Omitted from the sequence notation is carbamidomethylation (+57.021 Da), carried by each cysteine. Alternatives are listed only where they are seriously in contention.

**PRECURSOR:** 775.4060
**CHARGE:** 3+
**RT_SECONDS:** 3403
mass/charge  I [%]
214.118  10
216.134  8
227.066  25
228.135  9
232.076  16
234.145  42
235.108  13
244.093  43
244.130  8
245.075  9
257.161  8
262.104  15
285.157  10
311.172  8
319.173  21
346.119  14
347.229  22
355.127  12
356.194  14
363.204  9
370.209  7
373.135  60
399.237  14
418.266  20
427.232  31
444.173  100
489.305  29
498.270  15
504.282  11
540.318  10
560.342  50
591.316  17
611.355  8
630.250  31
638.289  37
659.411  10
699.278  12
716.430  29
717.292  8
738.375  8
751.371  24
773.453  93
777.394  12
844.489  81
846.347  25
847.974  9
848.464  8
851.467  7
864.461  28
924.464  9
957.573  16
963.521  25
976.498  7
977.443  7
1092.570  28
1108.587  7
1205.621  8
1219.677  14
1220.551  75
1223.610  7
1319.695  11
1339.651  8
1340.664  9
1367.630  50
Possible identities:
1) (+42.01)-SDQAWSFLKDFLAGGVAAAISK (99%)
Mods: acetylation on the N-terminus
Calculated mass: 2323.1848 Da
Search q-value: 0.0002
Source protein: ADP/ATP translocase (SLC25A4, A0A4X1VRN7)
Position in protein: 2-23
Protein's organism: Sus scrofa
Observed mass: 2323.196 Da
Residues whose order the peaks leave open: S1-D2, F7-L8, S21-K22
Fragment annotation:
b4	444.173
y9	773.453
y10	844.489
b10	1220.551
b3	373.135
y6	560.342
b11	1367.630
internal-DQ	244.093
y2	234.145
b5	630.250
y8	716.430
y5	489.305
b2-H2O	227.066
b7-H2O	846.347
y3	347.229
y4	418.266
y11	957.573
y13	1219.677
internal-SF	235.108
b6-H2O	699.278
b3-H2O	355.127
internal-FLKD	504.282
internal-AGGV	285.157
y7	659.411
internal-GGV	214.118
b2	245.075
y17²⁺	847.974
internal-GVA	228.135
b6	717.292
y2-H2O	216.134
internal-KD	244.130
b8	977.443
Probably mixed in: ACNLEVILGFDGSR, charge 2, m/z 775.89; its peaks: b2 232.076, y3 319.173, b3 346.119, y6 638.289, y7 751.371, y8 864.461, y9 963.521, y10 1092.570, y12 1319.695

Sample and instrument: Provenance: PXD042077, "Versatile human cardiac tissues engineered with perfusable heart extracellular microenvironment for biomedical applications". Derived from Sus scrofa domesticus. Sample conditions: material: decellularized heart extracellular matrix hydrogel. Protease for the digest: trypsin. Precursors were fragmented using HCD; instrument: Q Exactive HF.